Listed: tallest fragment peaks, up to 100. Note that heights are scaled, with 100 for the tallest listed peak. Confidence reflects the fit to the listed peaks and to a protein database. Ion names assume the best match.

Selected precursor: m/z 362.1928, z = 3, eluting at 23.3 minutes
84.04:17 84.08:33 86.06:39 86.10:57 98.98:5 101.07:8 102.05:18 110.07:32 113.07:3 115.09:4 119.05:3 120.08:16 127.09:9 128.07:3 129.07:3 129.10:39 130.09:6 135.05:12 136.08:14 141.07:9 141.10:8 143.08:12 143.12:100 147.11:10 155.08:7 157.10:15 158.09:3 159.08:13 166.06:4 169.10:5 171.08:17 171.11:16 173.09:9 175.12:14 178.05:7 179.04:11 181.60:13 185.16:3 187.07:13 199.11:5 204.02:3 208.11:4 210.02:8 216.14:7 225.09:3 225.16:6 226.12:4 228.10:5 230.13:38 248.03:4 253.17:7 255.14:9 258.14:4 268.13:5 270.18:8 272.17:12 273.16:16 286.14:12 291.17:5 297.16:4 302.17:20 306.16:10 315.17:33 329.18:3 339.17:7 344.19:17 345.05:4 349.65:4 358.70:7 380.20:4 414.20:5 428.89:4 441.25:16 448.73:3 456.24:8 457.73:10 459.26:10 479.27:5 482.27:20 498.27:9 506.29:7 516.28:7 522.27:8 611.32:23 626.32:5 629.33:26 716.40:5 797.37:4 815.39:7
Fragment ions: 84.04 immonium E-H2O, 84.08 immonium K-NH3, 86.10 immonium L/I, 101.07 int AG-CO, 102.05 immonium E, 127.09 int GP-CO, 129.07 int AG, 129.10 y1-H2O, 130.09 y1-NH3, 141.10 int PA-CO, 143.08 int P[+15.9949]G-CO, 143.12 a2, 147.11 y1, 155.08 int GP, 157.10 int VG, 159.08 int GE-CO, 169.10 int PA, 171.08 int P[+15.9949]G, 171.11 b2, 173.09 y4-NH3++, 187.07 int GE, 216.14 y2-H2O, 226.12 int GPA, 230.13 y5++, 268.13 int P[+15.9949]GP, 270.18 b3, 273.16 y3-H2O, 286.14 int VGE, 291.17 y3, 306.16 y7-H2O++, 315.17 y7++, 339.17 int P[+15.9949]GPA, 344.19 y4-H2O, 441.25 y5-H2O, 448.73 y10-H2O++, 456.24 b5, 457.73 y10++, 459.26 y5, 498.27 y6-H2O, 516.28 y6, 611.32 y7-H2O, 626.32 b7, 629.33 y7, 797.37 y9-H2O, 815.39 y9
Potential peptides:
1) GLVGEP[+15.9949]GPAGSK [90%]
Modifications: oxidation on P6
Precursor mass error: +0.5 ppm
Explained intensity: 66%
Protein: Collagen alpha-2(I) chain (COL1A2, P08123)
Position in protein: 343-354
Species: Homo sapiens

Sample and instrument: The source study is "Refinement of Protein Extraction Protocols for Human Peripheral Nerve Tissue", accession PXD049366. Species: Homo sapiens. Sample conditions: material: sural nerve tissue, fresh frozen; extract: RIPA buffer then 8 M urea, Bullet Blender; dose: 600 µg tissue. Digestion was done with trypsin. Instrument used: Orbitrap Eclipse. Fragmentation used: HCD.